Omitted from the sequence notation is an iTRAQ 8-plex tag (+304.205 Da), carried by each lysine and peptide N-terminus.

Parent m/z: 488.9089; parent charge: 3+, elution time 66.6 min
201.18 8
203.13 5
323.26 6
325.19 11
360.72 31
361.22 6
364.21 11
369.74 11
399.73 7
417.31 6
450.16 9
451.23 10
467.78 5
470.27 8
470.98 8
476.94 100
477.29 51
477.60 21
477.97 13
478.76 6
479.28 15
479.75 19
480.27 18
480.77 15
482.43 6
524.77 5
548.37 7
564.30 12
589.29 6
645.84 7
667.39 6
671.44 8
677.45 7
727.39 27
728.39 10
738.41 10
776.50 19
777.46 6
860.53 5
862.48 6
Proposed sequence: SSSTAYM[+15.9949]ELR, probability 0.90
Elemental formula: C54[13C]7H101N16[15N]O22S
Mass error: -12.6 ppm
Bonds covered: 8 of 9
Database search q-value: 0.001
Order taken from the database: S1-S2
Explained peaks:
mz,ion
360.72,b5-H2O 2+
727.39,y5
479.28,b2
564.30,y4
369.74,b5 2+
364.21,y5 2+ or a1
451.23,b6 2+ or a2
738.41,b5
728.39,y5 iso1
450.16,y7 2+
548.37,b3-H2O
645.84,b9 2+
399.73,y6 2+
667.39,b4
589.29,b8 2+
417.31,y3
524.77,b7 2+

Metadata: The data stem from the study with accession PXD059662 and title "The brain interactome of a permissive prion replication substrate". Biological source: Mus musculus. The sample was digested using trypsin. Fragmentation: CID; instrument: Orbitrap Fusion. Fragments were measured at unit resolution, so match them within 0.5 m/z.